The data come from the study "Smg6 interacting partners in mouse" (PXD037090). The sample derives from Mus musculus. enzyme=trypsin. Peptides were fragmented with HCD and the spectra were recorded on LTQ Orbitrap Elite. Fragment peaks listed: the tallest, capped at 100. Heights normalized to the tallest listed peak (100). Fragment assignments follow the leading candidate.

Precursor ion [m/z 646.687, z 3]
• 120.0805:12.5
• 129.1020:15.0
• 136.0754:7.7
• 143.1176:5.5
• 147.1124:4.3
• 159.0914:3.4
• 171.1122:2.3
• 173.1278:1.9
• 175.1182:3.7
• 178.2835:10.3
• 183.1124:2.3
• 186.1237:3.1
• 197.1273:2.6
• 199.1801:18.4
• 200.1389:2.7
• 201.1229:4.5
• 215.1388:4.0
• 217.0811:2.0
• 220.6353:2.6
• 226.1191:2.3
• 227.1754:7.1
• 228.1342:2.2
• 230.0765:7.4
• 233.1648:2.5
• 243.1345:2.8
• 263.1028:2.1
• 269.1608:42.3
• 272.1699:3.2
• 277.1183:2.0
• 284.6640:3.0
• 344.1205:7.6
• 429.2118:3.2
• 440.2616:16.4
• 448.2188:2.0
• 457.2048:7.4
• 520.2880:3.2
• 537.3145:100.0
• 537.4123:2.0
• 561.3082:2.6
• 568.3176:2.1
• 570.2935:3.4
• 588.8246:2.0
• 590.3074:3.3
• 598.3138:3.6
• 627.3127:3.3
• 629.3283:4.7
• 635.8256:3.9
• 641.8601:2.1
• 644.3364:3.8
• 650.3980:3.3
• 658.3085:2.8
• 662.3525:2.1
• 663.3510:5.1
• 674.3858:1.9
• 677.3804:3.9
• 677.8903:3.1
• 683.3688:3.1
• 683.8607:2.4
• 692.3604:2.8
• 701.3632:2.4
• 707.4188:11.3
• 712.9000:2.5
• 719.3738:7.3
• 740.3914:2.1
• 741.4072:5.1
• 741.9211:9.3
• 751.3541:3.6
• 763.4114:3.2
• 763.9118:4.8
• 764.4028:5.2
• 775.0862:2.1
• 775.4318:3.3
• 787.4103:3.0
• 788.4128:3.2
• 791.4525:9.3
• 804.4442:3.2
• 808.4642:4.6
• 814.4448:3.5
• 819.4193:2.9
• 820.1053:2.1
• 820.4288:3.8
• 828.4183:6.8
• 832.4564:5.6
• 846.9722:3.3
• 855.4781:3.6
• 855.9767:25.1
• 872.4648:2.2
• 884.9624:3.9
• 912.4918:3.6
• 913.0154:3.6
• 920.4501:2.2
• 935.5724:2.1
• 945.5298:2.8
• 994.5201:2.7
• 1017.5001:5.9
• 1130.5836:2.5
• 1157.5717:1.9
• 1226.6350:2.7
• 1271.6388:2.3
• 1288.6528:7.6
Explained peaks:
mz,ion
175.1182,y1 +R
272.1699,y2 +P
440.2616,y4 +PA
220.6353,y4^2
537.3145,y5 +P
269.1608,y5^2
650.3980,y6 +I
707.4188,y7 +G
808.4642,y8 +T
230.0765,b2 +DN
344.1205,b3 +N
457.2048,b4 +L
570.2935,b5 +L
627.3127,b6 +G
1017.5001,b9 +KFD
1130.5836,b10 +L
1288.6528,b12 +TG
520.2880,y5-NH3
1271.6388,b12-NH3
635.8256,b12-H2O^2
692.3604,b13-H2O^2
429.2118,a4
143.1176,internal LG-CO
171.1122,internal LG
186.1237,internal GK
197.1273,internal LT-H2O
199.1801,internal LL-CO
200.1389,internal NL-CO
215.1388,internal LT
227.1754,internal LL
228.1342,internal NL
263.1028,internal FD
448.2188,internal GKFD
120.0805,imm. F
Top candidate: DNNLLGKFDLTGIPPAPR
Chance of being right: 99%
PTMs: none
Chemical formula: C87H140N24O26
Share of listed intensity explained: 54%
Backbone bonds with an ion: 13 of 17
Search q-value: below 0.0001